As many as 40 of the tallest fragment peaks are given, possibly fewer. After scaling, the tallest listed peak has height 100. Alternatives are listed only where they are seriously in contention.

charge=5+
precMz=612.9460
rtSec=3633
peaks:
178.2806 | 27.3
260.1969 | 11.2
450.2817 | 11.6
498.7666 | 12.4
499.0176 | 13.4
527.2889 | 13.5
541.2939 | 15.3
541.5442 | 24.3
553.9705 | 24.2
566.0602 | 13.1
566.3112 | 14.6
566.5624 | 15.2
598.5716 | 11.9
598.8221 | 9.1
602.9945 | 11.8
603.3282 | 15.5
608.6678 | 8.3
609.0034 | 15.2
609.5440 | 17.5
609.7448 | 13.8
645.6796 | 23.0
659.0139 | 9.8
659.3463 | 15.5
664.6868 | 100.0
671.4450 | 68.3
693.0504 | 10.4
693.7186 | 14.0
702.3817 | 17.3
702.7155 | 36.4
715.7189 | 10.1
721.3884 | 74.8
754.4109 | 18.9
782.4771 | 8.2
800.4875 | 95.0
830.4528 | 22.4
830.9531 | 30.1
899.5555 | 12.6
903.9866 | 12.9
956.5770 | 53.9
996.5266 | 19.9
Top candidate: ILRGGAFKPRTSPYDFQGLGVEGLQILK - 90%
Monoisotopic mass: 3059.6920 Da
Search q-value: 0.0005
Organism: Bacillus subtilis
Measured neutral mass: 3059.694 Da
Order taken from the database: I1-D15, G23-I26, L27-K28
Peak identities:
- 260.1969: y2
- 450.2817: y8^2+
- 553.9705: b15^3+
- 602.9945: b16^3+
- 603.3282: b16^3+ iso1
- 609.5440: prec-17^5+
- 609.7448: prec-17^5+ iso1
- 645.6796: b17^3+
- 664.6868: b18^3+
- 671.4450: y6
- 702.3817: b19^3+
- 702.7155: b19^3+ iso1
- 721.3884: b20^3+
- 754.4109: b21^3+
- 782.4771: y7-18
- 800.4875: y7
- 830.4528: b15^2+
- 830.9531: b15^2+ iso1
- 899.5555: y8
- 903.9866: b16^2+
- 956.5770: y9
- 996.5266: b18^2+

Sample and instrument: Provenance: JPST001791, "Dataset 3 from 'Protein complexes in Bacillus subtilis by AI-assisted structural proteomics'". The sample was obtained from Bacillus subtilis subsp. subtilis str. 168. Experimental condition: strain: 168; material: cells, soluble proteome; treatment: in-cell crosslinking with DSSO; extract: crosslinked peptides enriched by cation exchange and size exclusion chromatography. enzyme=trypsin. Analysis was carried out on Orbitrap Fusion Lumos.